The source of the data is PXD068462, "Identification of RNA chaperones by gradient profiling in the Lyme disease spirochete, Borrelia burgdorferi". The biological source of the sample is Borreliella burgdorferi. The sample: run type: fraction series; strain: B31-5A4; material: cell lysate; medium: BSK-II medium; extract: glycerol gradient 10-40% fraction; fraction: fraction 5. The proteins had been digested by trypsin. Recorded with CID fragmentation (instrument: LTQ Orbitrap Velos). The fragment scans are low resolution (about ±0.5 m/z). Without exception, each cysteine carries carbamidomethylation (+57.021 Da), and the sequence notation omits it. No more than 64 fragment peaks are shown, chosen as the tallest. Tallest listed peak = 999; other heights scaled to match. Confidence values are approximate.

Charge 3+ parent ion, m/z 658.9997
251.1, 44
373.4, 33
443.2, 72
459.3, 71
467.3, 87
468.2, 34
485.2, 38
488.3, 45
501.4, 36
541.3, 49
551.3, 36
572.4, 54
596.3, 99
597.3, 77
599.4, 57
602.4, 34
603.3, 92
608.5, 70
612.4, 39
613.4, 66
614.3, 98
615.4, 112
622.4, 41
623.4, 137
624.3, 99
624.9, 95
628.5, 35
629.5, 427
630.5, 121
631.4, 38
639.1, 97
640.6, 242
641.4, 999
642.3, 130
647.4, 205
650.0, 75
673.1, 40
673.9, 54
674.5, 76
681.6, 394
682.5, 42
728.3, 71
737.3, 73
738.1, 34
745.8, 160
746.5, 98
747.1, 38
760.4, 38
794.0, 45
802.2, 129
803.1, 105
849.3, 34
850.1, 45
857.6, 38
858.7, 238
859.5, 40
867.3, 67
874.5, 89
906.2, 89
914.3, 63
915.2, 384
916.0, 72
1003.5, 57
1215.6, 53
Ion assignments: 373.4 -> y3, 501.4 -> y4, 572.4 -> y5, 629.5 -> y6, 760.4 -> y7, 874.5 -> y8, 1003.5 -> y9, 681.6 -> y12^2, 745.8 -> y13^2, 485.2 -> b4, 614.3 -> b5, 728.3 -> b6, 551.3 -> b9^2, 1215.6 -> b10, 608.5 -> b10^2, 673.9 -> b11^2, 858.7 -> b15^2, 915.2 -> b16^2, 612.4 -> y6-NH3, 615.4 -> y11-H2O^2, 467.3 -> b4-H2O, 596.3 -> b5-H2O, 906.2 -> b16-H2O^2, 802.2 -> b14^2 or y14^2, 468.2 -> b4-H2O isotope, 630.5 -> y6 isotope
First choice: EIELENPFENMGAQLLK
Certainty: firm
Modified residues: none | Molecular formula: C87H139N21O29S | Calculated mass: 1973.9768 Da | Explained intensity: 45% | Cleavages seen: 12 of 16 | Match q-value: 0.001 | Source protein: Chaperonin GroEL (groEL, P0C923) | Position in protein: 58-74 | Observed mass: 1973.977 Da | Residues the ladder does not order: E1-L4, P7-F8